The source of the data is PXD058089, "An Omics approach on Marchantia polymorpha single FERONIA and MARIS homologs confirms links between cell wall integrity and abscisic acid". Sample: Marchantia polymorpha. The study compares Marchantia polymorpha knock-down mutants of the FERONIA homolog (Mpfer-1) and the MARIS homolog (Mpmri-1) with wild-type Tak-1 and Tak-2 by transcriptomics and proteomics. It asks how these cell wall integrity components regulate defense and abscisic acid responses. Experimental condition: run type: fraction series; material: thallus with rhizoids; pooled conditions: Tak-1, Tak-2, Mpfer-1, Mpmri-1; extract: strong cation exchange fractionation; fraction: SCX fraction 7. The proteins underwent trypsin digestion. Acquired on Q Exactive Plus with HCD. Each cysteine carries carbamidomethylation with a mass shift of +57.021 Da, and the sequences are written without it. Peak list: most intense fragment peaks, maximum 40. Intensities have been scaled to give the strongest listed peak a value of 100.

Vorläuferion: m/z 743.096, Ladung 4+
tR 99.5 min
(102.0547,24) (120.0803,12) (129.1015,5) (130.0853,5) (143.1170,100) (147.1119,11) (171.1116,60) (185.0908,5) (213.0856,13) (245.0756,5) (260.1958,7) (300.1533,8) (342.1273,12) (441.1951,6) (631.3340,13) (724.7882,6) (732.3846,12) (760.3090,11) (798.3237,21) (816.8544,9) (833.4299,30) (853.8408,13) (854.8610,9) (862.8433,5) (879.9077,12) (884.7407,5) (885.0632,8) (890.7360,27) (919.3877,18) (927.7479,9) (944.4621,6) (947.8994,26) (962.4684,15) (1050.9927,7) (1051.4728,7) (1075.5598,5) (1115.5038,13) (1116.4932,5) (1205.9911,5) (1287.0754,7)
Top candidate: GLEPDEVEENVAQALFDLETTNQELK + a calcium ion in place of two protons (+37.947 Da) (site open), 40%; something unlisted, 60%
Fragment matches: 102.0547 immonium E, 120.0803 immonium F, 129.1015 y1-H2O+, 130.0853 y1-NH3+, 143.1170 a2+, 147.1119 y1+, 171.1116 b2+, 185.0908 PD-CO internal, 213.0856 PD internal, 245.0756 DE internal, 260.1958 y2+, 300.1533 b3+, 342.1273 EPD internal, 441.1951 PDEV internal, 631.3340 y5+, 732.3846 y6+, 833.4299 y7+, 944.4621 y8-H2O+, 962.4684 y8+, 1050.9927 y18++, 1075.5598 y9+, 1115.5038 y19++, 1287.0754 y22++